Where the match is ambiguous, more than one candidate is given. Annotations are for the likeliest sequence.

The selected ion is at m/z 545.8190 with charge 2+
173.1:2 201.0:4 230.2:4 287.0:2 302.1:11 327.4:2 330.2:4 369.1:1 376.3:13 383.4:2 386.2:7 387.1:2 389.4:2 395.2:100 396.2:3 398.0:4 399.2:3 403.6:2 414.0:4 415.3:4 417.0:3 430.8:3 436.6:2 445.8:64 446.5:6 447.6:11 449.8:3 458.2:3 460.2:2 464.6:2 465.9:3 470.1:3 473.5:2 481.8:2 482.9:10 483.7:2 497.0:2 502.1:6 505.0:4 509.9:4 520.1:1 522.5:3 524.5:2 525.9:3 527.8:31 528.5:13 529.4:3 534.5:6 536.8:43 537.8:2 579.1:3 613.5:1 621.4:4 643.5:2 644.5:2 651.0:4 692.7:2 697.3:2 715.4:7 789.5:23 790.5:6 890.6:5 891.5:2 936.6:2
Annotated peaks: 376.3: y(1) +K(tmt) | 534.5: y(3) +SA | 621.4: y(4) +S | 789.5: y(6) +PA | 395.2: y(6)++ | 890.6: y(7) +T | 445.8: y(7)++ | 201.0: b(2) +TV | 302.1: b(3) +T | 399.2: b(4) +P | 715.4: b(8) | 173.1: a(2) | 536.8: parent-H2O++ | 790.5: y(6) 13C | 891.5: y(7) 13C
Peptide matches:
- TVTPASSAK(tmt): 0.99
Modifications: a TMT 6/10/11-plex tag on K9; Molecular formula: C44[13C]4H84N11[15N]O16; Intensity explained: 61%; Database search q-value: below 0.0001; Protein's organism: Homo sapiens; Precursor neutral mass: 1089.623 Da; Residues whose order the peaks leave open: T1-V2, S7-A8

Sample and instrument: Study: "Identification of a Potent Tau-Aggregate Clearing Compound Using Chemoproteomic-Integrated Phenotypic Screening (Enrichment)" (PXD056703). Sample origin: Homo sapiens. The sample: strain: SH-SY5Y; material: cell lysate; extract: streptavidin enrichment of probe-labelled proteins. Digestion protease: trypsin. MS/MS on Orbitrap Fusion Lumos, fragmentation by CID. Fragment tolerance: 0.5 m/z.